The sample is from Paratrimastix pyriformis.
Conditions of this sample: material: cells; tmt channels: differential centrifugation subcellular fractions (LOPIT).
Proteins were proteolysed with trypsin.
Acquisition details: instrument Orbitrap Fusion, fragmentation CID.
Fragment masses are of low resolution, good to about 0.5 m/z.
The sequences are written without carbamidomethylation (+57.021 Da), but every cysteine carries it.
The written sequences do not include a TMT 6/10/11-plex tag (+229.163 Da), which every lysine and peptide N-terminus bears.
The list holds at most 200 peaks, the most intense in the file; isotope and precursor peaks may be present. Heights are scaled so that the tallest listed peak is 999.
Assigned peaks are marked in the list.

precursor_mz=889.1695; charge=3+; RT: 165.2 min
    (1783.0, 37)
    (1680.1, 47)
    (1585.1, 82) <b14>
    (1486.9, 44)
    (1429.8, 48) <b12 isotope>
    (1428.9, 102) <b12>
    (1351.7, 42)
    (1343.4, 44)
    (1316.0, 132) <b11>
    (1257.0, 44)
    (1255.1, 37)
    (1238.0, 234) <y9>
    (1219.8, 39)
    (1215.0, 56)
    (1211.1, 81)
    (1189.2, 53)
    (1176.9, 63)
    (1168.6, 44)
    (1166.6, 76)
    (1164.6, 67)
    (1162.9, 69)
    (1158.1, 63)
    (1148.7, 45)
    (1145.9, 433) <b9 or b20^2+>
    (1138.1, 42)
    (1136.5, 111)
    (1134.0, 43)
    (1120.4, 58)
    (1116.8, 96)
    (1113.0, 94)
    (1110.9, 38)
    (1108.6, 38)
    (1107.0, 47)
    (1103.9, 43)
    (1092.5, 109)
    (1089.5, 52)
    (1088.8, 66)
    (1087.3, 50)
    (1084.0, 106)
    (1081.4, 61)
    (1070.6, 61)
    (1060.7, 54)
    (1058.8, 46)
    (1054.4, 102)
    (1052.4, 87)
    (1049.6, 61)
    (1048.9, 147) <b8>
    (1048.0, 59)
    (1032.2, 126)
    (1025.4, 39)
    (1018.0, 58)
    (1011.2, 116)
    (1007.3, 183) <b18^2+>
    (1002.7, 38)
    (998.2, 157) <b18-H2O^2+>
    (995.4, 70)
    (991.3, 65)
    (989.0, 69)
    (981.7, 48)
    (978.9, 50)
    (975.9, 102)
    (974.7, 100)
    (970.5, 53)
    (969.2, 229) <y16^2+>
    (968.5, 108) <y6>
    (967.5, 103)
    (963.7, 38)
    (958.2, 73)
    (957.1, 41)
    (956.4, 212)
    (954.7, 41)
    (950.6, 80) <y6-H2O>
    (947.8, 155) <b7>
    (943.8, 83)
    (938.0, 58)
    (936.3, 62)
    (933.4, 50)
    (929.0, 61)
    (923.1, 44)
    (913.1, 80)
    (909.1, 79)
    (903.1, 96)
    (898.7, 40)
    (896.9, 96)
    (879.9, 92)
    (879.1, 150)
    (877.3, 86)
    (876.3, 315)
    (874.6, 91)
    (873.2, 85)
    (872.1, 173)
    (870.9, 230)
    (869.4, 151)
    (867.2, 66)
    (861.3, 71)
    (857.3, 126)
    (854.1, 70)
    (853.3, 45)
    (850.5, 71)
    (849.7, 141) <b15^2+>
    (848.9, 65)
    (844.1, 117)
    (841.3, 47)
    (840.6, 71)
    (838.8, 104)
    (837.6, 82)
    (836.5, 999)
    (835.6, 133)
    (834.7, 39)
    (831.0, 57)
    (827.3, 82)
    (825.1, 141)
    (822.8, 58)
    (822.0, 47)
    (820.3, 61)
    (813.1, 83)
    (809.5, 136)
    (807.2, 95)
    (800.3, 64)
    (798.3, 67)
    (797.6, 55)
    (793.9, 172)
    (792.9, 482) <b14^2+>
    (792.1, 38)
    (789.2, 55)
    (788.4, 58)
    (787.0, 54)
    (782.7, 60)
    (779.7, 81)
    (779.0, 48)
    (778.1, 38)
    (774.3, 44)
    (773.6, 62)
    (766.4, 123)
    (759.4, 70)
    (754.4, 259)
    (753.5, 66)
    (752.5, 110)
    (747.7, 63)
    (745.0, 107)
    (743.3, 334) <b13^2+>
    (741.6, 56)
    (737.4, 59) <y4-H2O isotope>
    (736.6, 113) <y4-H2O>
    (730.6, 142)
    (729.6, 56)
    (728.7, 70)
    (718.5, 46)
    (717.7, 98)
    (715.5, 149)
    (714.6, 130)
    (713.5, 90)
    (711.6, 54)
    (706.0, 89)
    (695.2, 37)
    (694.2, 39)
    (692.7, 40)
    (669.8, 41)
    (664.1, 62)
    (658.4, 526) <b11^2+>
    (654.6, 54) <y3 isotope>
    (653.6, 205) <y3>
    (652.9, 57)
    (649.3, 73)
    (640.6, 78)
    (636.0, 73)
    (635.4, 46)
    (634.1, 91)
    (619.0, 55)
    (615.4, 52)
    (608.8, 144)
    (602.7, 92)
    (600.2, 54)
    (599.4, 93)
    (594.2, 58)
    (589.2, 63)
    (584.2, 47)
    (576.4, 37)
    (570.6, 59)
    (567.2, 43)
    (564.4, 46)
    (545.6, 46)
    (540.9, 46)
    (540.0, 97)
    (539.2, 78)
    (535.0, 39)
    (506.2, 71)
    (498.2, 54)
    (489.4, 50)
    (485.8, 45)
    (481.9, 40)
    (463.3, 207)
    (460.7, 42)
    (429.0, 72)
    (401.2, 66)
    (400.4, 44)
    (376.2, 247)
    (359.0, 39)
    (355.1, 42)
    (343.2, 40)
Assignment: LSLADAM[+15.9949]TPAVIGVIDVTW[+3.9949]SK
Assignment confidence: 0.90
Modified residues: oxidation on M7 and oxidation to kynurenine on W19 | Calculated monoisotopic mass: 2664.4814 Da | Cleavages seen: 9 of 20 | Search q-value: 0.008 | Organism: Paratrimastix pyriformis | Precursor neutral mass: 2664.487 Da